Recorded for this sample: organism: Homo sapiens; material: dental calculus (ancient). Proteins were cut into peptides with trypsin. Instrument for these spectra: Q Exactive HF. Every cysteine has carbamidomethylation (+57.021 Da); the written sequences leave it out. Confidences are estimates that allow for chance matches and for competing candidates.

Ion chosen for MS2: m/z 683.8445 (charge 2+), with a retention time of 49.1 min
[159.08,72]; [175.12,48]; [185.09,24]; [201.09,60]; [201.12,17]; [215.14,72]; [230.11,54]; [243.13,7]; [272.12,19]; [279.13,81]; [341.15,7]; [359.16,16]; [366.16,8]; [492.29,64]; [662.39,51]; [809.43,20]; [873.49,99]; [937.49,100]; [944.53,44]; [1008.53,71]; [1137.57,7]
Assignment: SAAEAGAM[Oxidation]GIGLFR, 99%
Modifications: oxidation on M8
Elemental formula: C58H95N17O19S
Intensity explained: 78%
Cleavages seen: 8 of 13
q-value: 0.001
Stretches of unproven order: S1-A2, G6-A7, G9-I10, G11-F13
Ions assigned: b(2) = 159.08, y(1) = 175.12, internal AE = 201.09, b(3) = 230.11, internal AAE = 272.12, b(4)-H2O = 341.15, b(4) = 359.16, y(4) = 492.29, y(6) = 662.39, y(7) = 809.43, y(9)-CH4SO = 873.49, y(9) = 937.49, y(10)-CH4SO = 944.53, y(10) = 1008.53, y(11) = 1137.57